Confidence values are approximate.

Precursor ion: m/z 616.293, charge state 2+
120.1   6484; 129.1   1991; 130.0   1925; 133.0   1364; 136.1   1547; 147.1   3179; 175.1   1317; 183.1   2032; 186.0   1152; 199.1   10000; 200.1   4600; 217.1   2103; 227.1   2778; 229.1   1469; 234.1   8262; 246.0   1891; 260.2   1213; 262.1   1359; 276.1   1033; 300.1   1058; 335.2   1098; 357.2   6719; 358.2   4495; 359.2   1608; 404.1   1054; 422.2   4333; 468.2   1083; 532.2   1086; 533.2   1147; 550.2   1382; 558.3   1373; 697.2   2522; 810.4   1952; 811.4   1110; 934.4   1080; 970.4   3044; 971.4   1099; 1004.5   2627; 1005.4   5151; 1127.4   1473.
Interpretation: NFC[Carbamidomethyl]LFQSTSK, 0.99
Mods: carbamidomethylation on C3 | Formula: C54H82N14O17S | Explained intensity: 42% | Cleavages seen: 6 of 9 | Precursor neutral mass: 1230.571 Da
What each peak is: 120.1 imm(F), 129.1 y(1)-H2O, 147.1 y(1), 217.1 y(2)-NH3, 234.1 y(2) or a(2), 262.1 b(2), 276.1 y(5)++, 335.2 y(3), 404.1 y(4)-H2O or b(3)-H2O, 422.2 y(4), 532.2 y(5)-H2O, 533.2 y(5)-NH3, 550.2 y(5), 697.2 y(6), 810.4 y(7) or b(6), 970.4 y(8), 971.4 y(8) isotope

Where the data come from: The digestion used trypsin. These are HCD spectra. MS2 resolution: low (0.5 m/z tolerance).